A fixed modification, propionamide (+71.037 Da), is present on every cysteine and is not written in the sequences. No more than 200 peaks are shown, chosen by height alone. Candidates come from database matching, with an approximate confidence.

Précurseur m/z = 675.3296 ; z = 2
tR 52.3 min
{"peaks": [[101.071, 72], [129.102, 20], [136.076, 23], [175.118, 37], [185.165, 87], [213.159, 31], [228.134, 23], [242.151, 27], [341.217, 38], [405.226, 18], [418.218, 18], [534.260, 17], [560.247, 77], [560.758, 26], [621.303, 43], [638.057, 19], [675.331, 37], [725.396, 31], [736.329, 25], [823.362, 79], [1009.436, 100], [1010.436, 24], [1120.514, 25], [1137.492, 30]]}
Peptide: VLQWSDSEMVR (0.99)
Molecular formula: C58H92N16O19S
Theoretical neutral mass: 1348.6445 Da
Precursor mass error: +0.1 ppm
Explained intensity: 80%
Bonds covered: 8 of 10
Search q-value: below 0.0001
Protein: Ras-related protein Rab (RAB29, A5PJV4)
Protein positions: 48-58
Precursor neutral mass: 1348.645 Da
Order taken from the database: V1-L2, M9-V10
Assigned peaks: 175.118 is y1; 405.226 is y3; 534.260 is y4; 621.303 is y5; 736.329 is y6; 823.362 is y7; 1009.436 is y8; 1137.492 is y9; 213.159 is b2; 341.217 is b3; 560.247 is y9-H2O^2+; 185.165 is a2; 675.331 is p^2+; 242.151 is internal-LQ; 101.071 is imm(Q); 1010.436 is y8 isotope

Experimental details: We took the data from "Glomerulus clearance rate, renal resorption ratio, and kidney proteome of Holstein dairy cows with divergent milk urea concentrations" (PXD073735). The sample under study is from Bos taurus. Sample details: strain: German Holstein; material: kidney cortex and medulla; medium: total mixed ration, 15% crude protein. The digesting enzyme was trypsin. The instrument was Q Exactive HF.